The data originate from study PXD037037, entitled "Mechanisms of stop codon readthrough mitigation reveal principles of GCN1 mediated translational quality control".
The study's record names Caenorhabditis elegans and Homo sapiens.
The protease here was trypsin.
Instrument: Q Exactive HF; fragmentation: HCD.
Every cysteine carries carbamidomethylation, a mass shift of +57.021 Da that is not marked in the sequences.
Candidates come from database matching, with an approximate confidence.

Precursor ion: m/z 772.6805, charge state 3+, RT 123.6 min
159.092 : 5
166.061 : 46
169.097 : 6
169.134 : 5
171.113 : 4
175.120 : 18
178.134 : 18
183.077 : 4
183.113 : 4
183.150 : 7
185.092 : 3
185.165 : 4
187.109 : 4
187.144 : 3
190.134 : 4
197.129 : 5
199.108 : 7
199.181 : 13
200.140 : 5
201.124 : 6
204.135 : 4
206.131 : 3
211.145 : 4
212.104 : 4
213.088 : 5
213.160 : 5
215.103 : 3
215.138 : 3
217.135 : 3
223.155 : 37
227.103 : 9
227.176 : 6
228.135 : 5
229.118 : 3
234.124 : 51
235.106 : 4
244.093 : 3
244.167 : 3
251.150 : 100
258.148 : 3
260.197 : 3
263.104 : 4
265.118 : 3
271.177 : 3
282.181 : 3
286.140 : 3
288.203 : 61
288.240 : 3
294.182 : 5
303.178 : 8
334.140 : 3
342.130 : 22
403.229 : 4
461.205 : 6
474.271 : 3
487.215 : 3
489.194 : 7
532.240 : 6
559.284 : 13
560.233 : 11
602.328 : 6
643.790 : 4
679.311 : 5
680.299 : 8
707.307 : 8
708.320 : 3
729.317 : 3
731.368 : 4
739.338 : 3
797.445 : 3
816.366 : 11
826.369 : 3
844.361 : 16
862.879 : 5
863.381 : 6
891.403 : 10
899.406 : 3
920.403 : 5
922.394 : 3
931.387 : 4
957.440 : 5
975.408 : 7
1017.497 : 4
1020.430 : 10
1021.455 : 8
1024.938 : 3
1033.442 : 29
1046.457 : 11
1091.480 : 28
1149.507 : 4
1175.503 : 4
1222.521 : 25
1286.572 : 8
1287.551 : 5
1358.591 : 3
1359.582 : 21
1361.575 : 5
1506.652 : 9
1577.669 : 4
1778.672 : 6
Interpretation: LHPEDFAFHMAECEQADLR
Probability: 0.99
Runners-up: nothing close
Chemical formula: C100H146N28O32S2
Bond coverage: 16 of 18
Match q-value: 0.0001
Protein: Putative aminopeptidase W07G4.4 (lap-2, Q27245)
Location: 431-449
Measured neutral mass: 2315.020 Da
Order not fixed by the main ion series: L1-H2, P3-E4
Assignments:
m/z 175.120: y1
m/z 288.203: y2
m/z 403.229: y3
m/z 474.271: y4
m/z 602.328: y5
m/z 731.368: y6
m/z 891.403: y7
m/z 1020.430: y8
m/z 1091.480: y9
m/z 1222.521: y10
m/z 1359.582: y11
m/z 680.299: y11²⁺
m/z 1506.652: y12
m/z 1577.669: y13
m/z 862.879: y14²⁺
m/z 920.403: y15²⁺
m/z 1033.442: y17²⁺
m/z 251.150: b2
m/z 739.338: b6
m/z 957.440: b8
m/z 271.177: y2-NH3
m/z 1024.938: y17-NH3²⁺
m/z 223.155: a2
m/z 199.108: int PE-CO
m/z 201.124: int DL-CO
m/z 227.103: int PE
m/z 229.118: int DL
m/z 235.106: int DF-CO
m/z 263.104: int DF
m/z 334.140: int DFA
m/z 342.130: int PED
m/z 487.215: int AFHM
m/z 560.233: int PEDFA
m/z 707.307: int PEDFAF
m/z 863.381: y14²⁺ iso1